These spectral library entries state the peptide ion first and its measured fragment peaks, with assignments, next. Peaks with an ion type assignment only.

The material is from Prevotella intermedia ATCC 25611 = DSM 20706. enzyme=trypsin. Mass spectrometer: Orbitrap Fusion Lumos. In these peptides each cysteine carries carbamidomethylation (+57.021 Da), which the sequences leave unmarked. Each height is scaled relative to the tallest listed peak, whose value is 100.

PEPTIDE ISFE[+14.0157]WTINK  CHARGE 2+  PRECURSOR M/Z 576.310
84.080 3 imm. K-NH3
86.096 100 imm. L/I
120.081 76 imm. F
129.102 17 y1-H2O
130.086 4 y1-NH3
147.113 13 y1
159.092 10 imm. W
173.128 56 a2
183.113 8 b2-H2O
187.144 3 internal TI-CO
201.123 46 b2
207.113 14 internal SF-CO
215.139 3 internal TI
228.134 3 internal IN
235.108 7 internal SF
243.145 5 y2-H2O
244.129 10 y2-NH3
261.156 51 y2
263.139 33 internal FE[+14.0157]-CO
270.124 6 internal WT-H2O
288.135 7 internal WT
291.134 22 internal FE[+14.0157]
312.135 3 internal E[+14.0157]W-H2O
329.182 4 internal TIN
330.145 6 internal E[+14.0157]W
330.181 25 b3-H2O
348.192 4 b3
357.213 3 y3-NH3
360.155 3 internal SFE[+14.0157]-H2O
374.240 35 y3
378.166 19 internal SFE[+14.0157]
383.208 6 internal WTI-H2O
393.711 8 y6-H2O++
401.220 2 internal WTI
413.182 9 internal E[+14.0157]WT-H2O
431.193 6 internal E[+14.0157]WT
457.278 3 y4-H2O
458.260 3 y4-NH3
463.254 2 a4
475.288 51 y4
476.250 3 y7++
477.214 5 internal FE[+14.0157]W
491.249 3 b4
515.261 5 internal WTIN
544.278 2 internal E[+14.0157]WTI
564.245 5 internal SFE[+14.0157]W
567.302 2 p-H2O++
578.261 10 internal FE[+14.0157]WT
643.357 7 y5-H2O
644.344 5 y5-NH3
661.367 88 y5
760.368 9 b6-H2O
786.414 7 y6-H2O
787.396 4 y6-NH3
804.424 59 y6
933.489 3 y7-H2O
934.470 3 y7-NH3
951.493 65 y7
1020.514 11 y8-H2O
1038.524 98 y8
Est. probability: 0.90

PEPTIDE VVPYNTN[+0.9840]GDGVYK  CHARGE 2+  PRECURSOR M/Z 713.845
101.107 2 imm. K
129.102 20 y1-H2O
130.086 5 y1-NH3
136.076 18 imm. Y
147.113 17 y1
171.149 58 a2
199.144 20 b2
233.128 86 internal PY-CO
261.124 39 internal PY
278.114 6 internal YN
310.177 22 y2
375.167 24 internal PYN
466.266 20 y4
476.214 10 internal PYNT
605.772 17 y11-H2O++
606.267 27 y11-NH3++
614.778 100 y11++
638.314 31 y6
753.341 39 y7
854.390 36 y8
950.427 5 y9-H2O
951.410 11 y9-NH3
968.432 97 y9
1113.479 5 y10-H2O
1131.494 49 y10
1210.536 9 y11-H2O
1228.547 55 y11
Est. probability: 0.99

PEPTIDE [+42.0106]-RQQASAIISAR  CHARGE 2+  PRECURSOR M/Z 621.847
86.096 42 imm. L/I
112.087 16 imm. R-NH3
158.092 19 y1-NH3
175.119 84 y1
199.119 35 b1
229.129 16 y2-NH3
316.162 28 y3-NH3
333.190 16 y3
446.272 16 y4
559.356 13 y5
612.843 55 p-H2O++
613.341 100 p-NH3++
630.393 16 y6
684.342 31 b6
717.427 41 y7
769.433 14 a7
788.462 55 y8
797.425 40 b7
882.511 10 a8
910.510 28 b8
916.524 32 y9
997.548 16 b9
1044.578 71 y10
1068.575 27 b10
Est. probability: 0.85